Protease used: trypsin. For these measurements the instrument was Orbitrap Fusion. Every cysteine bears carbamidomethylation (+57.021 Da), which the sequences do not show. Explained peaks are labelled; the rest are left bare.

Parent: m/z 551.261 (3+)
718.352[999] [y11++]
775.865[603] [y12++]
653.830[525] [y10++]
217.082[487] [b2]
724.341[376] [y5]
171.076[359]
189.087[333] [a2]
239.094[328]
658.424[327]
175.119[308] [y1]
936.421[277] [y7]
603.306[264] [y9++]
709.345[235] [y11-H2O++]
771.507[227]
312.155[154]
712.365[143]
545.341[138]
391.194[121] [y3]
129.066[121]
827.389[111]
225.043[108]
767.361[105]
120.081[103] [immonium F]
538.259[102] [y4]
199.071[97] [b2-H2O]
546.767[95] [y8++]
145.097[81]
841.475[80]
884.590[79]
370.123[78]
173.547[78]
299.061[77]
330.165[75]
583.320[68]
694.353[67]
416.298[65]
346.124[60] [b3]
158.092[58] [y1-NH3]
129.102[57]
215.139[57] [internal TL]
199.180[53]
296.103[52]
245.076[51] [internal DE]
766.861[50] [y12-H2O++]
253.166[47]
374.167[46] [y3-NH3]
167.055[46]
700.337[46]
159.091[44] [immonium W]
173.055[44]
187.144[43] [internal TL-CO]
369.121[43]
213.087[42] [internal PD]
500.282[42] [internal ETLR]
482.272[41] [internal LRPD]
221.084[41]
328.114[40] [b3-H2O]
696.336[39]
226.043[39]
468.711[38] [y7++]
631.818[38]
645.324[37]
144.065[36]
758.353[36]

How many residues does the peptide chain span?
Its length is 13 residues.

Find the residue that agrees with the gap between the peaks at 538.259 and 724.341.
The gap equals 186.082 and corresponds to tryptophan (W), which has a residue mass of 186.079.

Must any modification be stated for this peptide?
The answer is no.

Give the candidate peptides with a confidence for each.
TDETLRPDWFSER [99%]

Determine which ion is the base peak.
At m/z 718.352 the ion is y11++, which denotes the last 11 residues (ETLRPDWFSER), charge 2+.

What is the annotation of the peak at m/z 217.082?
m/z: 217.082 | Ion: b2 | Description: the first 2 residues (TD), charge 1+

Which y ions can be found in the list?
y1, y3, y4, y5, y7, y8, y9, y10, y11 and y12.